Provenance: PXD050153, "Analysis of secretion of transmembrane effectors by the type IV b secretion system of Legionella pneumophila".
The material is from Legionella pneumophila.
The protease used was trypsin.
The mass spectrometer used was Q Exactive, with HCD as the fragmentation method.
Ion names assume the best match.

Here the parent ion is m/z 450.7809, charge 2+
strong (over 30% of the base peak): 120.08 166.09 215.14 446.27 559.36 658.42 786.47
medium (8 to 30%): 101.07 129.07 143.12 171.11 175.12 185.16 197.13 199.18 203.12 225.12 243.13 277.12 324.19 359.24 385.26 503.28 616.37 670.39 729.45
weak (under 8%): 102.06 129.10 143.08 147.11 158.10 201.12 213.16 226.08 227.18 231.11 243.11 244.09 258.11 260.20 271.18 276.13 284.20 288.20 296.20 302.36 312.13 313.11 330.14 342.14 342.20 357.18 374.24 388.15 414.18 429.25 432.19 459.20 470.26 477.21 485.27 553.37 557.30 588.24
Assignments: 102.06 a1 | 175.12 y1 | 185.16 IV-CO internal | 201.12 IS internal | 213.16 IV internal | 215.14 a2 | 225.12 b2-H2O | 243.13 b2 | 271.18 y2-NH3 | 288.20 y2 | 324.19 b3-H2O | 342.20 b3 | 359.24 y3 | 429.25 y4-NH3 | 446.27 y4 | 559.36 y5 | 658.42 y6
Ranked matches:
  EIVISALR - high
Modifications: none
Calculated monoisotopic mass: 899.5440 Da
Explained intensity: 50%
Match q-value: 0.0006
Protein: CDP-diacylglycerol--glycerol-3-phosphate 3-phosphatidyltransferase (pgsA, A0AAN5T222)
Protein positions: 104-111
Precursor neutral mass: 899.547 Da